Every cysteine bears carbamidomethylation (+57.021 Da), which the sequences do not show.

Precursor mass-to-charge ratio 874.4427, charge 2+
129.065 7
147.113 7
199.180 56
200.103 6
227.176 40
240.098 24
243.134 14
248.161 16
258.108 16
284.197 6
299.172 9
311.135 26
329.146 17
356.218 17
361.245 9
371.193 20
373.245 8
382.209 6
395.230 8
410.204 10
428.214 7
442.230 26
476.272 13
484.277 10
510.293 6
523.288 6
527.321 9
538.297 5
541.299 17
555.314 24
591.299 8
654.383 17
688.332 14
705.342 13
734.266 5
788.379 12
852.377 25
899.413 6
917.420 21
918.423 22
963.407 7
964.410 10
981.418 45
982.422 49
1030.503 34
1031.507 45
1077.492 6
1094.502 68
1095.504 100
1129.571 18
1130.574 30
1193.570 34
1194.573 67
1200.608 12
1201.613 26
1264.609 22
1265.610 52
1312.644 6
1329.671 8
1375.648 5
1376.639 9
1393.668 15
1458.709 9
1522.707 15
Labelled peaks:
  147.113 y1
  248.161 y2
  361.245 y3
  476.272 y4
  591.299 y5
  705.342 y6
  852.377 y7
  981.418 y8
  1094.502 y9
  1193.570 y10
  1264.609 y11
  227.176 b2
  356.218 b3
  484.277 b4
  555.314 b5
  654.383 b6
  788.379 y7-CH4SO
  917.420 y8-CH4SO
  963.407 y8-H2O
  1030.503 y9-CH4SO
  1129.571 y10-CH4SO
  1200.608 y11-CH4SO
  1375.648 y12-NH3
  199.180 a2
  527.321 a5
  284.197 int(AVL)
  299.172 int(QAV)
  311.135 int(EQA-H2O)
  329.146 int(EQA)
  371.193 int(LEQ)
  428.214 int(EQAV)
  442.230 int(LEQA)
  918.423 y8-CH4SO 13C
  982.422 y8 13C
Likeliest peptide: ILEQAVLEM[Oxidation]NDDLTK (99%)
Molecular formula: C74H126N18O28S
Precursor mass error: -0.1 ppm
Bonds covered: 13 of 14
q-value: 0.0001
From protein: Membrane-associated protein VIPP1, chloroplastic (VIPP1, Q03943)
Position in protein: 88-102
Taxon: Pisum sativum
Observed mass: 1746.871 Da
Residues the ladder does not order: none

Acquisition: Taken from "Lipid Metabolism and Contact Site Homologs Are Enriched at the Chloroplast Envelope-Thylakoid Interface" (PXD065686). The sample derives from Lathyrus oleraceus. Sample conditions: material: chloroplast membrane fraction; extract: sucrose gradient membrane fraction, in-gel tryptic digest. Protease: trypsin. Note that the instrument was Orbitrap Eclipse.